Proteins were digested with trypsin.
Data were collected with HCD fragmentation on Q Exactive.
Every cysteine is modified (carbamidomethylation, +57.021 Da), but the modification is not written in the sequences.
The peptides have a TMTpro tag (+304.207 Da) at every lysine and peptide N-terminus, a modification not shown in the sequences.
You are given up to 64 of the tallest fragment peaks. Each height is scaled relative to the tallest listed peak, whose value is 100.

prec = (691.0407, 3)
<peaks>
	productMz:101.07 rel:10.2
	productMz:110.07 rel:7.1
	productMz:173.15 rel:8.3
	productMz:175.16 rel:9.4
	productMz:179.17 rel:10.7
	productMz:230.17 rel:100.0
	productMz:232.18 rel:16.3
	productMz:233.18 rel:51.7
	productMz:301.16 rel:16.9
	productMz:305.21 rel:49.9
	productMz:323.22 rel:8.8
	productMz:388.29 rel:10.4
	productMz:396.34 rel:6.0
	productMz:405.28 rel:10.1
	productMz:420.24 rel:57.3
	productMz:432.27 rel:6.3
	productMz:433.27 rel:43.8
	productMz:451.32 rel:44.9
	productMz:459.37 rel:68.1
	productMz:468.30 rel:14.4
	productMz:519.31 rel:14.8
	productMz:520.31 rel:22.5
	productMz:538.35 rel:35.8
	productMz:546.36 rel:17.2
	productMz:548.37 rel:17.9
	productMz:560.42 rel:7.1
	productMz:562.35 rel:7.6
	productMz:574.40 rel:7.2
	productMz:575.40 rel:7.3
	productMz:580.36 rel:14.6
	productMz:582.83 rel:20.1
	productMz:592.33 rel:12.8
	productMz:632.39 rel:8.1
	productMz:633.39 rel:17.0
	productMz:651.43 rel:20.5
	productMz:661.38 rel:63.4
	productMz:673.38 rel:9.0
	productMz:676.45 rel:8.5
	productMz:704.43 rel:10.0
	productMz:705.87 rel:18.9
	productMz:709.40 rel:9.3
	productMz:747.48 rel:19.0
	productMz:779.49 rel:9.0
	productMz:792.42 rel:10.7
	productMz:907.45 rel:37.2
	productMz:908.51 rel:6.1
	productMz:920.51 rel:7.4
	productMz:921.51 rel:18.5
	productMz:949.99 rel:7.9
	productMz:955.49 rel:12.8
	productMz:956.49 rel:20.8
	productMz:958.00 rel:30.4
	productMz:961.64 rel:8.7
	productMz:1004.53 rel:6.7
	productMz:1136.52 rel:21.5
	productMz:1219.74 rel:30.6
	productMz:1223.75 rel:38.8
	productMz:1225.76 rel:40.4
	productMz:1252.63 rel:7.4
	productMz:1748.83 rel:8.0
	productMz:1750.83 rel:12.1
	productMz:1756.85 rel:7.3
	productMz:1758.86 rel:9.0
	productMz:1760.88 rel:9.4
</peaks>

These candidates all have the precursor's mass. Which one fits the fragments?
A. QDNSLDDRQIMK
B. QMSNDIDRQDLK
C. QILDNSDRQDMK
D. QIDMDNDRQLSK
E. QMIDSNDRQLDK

D; QIDMDNDRQLSK. Matched b and y fragment ions: 2 for A, 2 for B, 3 for C, 13 for D and 3 for E.

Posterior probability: 0.99
Peak annotations: 101.07 [Imm-Q]; 305.21 [tag ion]; 405.28 [a1]; 433.27 [b1]; 451.32 [y1]; 468.30 [y5++]; 538.35 [y2]; 546.36 [b2]; 582.83 [y7++]; 633.39 [a3]; 651.43 [y3]; 661.38 [b3]; 705.87 [y9++]; 779.49 [y4]; 792.42 [b4]; 907.45 [b5]; 1136.52 [b7]